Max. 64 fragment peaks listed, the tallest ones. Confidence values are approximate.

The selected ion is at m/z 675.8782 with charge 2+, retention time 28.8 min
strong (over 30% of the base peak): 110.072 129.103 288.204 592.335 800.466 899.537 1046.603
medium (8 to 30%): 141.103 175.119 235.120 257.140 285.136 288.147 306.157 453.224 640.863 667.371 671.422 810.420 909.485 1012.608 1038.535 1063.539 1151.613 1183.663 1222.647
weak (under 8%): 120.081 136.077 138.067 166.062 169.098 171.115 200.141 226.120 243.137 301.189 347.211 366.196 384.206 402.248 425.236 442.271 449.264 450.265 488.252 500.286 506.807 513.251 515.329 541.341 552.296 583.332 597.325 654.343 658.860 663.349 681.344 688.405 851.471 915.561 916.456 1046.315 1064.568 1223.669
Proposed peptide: KALEVFYPDIR
Est. probability: 99%
Mods: none
Elemental formula: C64H99N15O17
Mass error: +5.6 ppm
Backbone bonds with an ion: 9 of 10
From protein: Citramalate synthase (SAMN02745219_01096, A0A1M6E4K7)
Peak identities:
y1	175.12
y2	288.20
y4	500.29
y5	663.35
y6	810.42
y7	909.49
y8	1038.54
y9	1151.61
y10	1222.65
b2	200.14
b4	442.27
b5	541.34
b6	688.41
b7	851.47
b9	1063.54
b4-NH3	425.24
p-NH3++	667.37
Imm-F	120.08
Imm-Y	136.08

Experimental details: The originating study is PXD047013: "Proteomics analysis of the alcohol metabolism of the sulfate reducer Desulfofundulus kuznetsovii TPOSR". Sample source (organism): Desulfofundulus sp. TPOSR. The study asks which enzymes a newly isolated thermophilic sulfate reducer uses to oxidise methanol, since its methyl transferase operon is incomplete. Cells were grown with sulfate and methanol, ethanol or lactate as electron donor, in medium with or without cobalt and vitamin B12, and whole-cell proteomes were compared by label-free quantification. The sample: strain: TPOSR (DSM 110707); genome: GCF_011393055.1; material: cells; treatment: lactate (20 mM) as electron donor; time: mid-exponential phase. The sample was digested using trypsin. Setup: Orbitrap Exploris 480, HCD.